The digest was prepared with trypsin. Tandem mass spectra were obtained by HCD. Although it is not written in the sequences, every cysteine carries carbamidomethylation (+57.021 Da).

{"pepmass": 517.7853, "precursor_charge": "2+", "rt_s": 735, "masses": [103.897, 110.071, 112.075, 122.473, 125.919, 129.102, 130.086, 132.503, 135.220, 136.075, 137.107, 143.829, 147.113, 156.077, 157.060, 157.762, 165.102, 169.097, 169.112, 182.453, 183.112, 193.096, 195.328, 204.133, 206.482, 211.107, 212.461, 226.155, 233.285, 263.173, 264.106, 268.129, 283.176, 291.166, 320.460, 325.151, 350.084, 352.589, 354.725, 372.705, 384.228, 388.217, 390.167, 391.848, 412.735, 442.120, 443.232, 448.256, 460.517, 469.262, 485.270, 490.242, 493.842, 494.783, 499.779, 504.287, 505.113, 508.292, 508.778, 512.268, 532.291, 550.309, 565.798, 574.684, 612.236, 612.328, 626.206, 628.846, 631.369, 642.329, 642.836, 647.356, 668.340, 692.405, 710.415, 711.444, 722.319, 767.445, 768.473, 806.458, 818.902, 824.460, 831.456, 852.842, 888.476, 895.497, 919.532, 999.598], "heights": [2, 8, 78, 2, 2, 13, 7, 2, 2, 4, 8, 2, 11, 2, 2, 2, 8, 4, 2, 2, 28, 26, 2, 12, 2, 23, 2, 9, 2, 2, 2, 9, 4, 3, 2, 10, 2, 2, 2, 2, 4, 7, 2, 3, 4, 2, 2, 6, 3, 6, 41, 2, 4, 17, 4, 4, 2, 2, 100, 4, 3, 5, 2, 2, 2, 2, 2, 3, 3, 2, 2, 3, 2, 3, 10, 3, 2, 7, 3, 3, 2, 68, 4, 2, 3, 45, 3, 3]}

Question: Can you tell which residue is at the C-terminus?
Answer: K, lysine.

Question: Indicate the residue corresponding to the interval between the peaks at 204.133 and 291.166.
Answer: Between the peaks lies a gap of 87.033, matching serine (S), for which the residue mass is 87.032.

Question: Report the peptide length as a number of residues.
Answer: 11 amino acid residues.

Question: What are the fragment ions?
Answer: y1 +K (147.113); y2 +G (204.133); y3 +S (291.166); y4 +P (388.217); y5 +P (485.270); y7 +PK (710.415); y8 +G (767.445); y8^2 (384.228); y9 +G (824.460); y9^2 (412.735); y10 +A (895.497); y10^2 (448.256); b2 +(+42.01)-PA (211.107); b3 +G (268.129); b4 +G (325.151); b7 +PKP (647.356); b8^2 +P (372.705); y1-H2O (129.102); y1-NH3 (130.086); y7-H2O (692.405); y9-H2O (806.458); b2-H2O (193.096); b6-H2O (532.291); a1 (112.075); a2 (183.112); p-H2O^2 (508.778); internal PK (226.155); internal GPK (283.176)

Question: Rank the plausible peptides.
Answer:
* (+42.01)-PAGGPKPPSGK (secure, 99%)

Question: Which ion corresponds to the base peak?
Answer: m/z 508.778 = p-H2O^2; the whole peptide after loss of water.

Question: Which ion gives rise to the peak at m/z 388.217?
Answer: m/z 388.217 corresponds to y4, i.e. the last 4 residues (PSGK), charge 1+.

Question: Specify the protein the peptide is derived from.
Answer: T-complex protein 1 subunit theta (CCT8, P50990), residues 529 to 539.

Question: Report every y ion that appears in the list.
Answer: y1, y2, y3, y4, y5, y7, y8, y9 and y10.